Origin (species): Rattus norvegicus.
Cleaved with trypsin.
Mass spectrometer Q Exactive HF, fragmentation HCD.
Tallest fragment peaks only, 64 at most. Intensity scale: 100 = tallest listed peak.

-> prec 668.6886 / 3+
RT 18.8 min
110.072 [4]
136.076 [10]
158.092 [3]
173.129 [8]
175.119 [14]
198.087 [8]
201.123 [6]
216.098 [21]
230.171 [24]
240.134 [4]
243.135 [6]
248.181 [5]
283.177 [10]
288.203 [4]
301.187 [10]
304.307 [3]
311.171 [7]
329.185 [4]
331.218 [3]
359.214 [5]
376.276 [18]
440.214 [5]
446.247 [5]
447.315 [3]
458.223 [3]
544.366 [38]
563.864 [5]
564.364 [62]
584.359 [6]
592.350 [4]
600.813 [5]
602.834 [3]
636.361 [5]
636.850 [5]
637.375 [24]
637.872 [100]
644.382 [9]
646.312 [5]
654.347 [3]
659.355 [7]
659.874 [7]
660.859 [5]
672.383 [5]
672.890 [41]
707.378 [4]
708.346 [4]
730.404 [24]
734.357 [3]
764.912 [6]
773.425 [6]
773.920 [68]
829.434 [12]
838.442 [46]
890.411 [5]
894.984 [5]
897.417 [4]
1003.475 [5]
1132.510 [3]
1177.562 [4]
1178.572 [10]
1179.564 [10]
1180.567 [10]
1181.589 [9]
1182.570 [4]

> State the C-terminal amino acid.
Lysine (K)

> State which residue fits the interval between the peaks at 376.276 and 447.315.
They sit 71.039 apart, and that matches alanine (A) (residue mass 71.037).

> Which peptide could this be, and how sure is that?
AGSLESDGC(cam)PK(tmt)EPAK(tmt)
Match confidence: 99%

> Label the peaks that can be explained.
{"173.129": "internal-SL-CO", "198.087": "b3-H2O", "201.123": "internal-SL", "216.098": "b3", "230.171": "cleaved tag", "243.135": "internal-LE", "301.187": "a4", "311.171": "b4-H2O", "329.185": "b4", "376.276": "y1", "440.214": "b5-H2O", "447.315": "y2", "458.223": "b5", "544.366": "y3", "564.364": "y6(2+)", "584.359": "internal-PK(tmt)E", "644.382": "y7(2+)", "672.890": "y8(2+)", "730.404": "y9(2+)", "764.912": "y10-H2O(2+)", "773.920": "y10(2+)", "829.434": "y11-H2O(2+)", "838.442": "y11(2+)", "894.984": "y12(2+)"}

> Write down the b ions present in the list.
b3, b4 and b5.

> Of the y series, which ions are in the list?
y1, y2, y3, y6, y7, y8, y9, y10, y11 and y12.